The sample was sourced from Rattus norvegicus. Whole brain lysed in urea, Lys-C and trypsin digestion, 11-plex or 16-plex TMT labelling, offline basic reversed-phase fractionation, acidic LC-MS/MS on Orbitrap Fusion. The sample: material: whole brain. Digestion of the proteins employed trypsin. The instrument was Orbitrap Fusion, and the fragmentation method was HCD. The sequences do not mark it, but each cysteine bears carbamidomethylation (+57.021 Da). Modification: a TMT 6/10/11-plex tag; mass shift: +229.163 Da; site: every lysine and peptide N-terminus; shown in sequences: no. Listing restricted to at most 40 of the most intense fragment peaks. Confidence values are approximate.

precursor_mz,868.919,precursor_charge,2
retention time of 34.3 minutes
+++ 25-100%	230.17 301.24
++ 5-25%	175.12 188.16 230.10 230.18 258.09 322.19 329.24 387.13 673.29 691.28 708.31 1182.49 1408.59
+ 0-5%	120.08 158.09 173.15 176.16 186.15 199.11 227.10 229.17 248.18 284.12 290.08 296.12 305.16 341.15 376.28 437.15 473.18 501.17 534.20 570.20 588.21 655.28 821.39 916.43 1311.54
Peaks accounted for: 120.08 immonium F; 158.09 y1-NH3; 175.12 y1; 230.17 whole tag; 284.12 int PEG; 301.24 a1; 305.16 y2-NH3; 322.19 y2; 329.24 b1; 341.15 int PEGG; 387.13 int PCE; 437.15 int CEF; 501.17 int PEGGC; 534.20 int PCEF; 588.21 int PEGGCS; 691.28 y5-NH3; 708.31 y5; 821.39 y6; 916.43 b7; 1182.49 y10; 1311.54 y11; 1408.59 y12
Call: VPEGGCSLPCEFR
Confidence in the match: confident, 99%
Close rivals: none
Mods: only the fixed ones; Molecular formula: C71[13C]4H118N19[15N]O23S2; Bonds covered: 7 of 12; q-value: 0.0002; Source protein: NFX1-type zinc finger-containing protein 1 (Znfx1, Q7TP99); Organism: Rattus norvegicus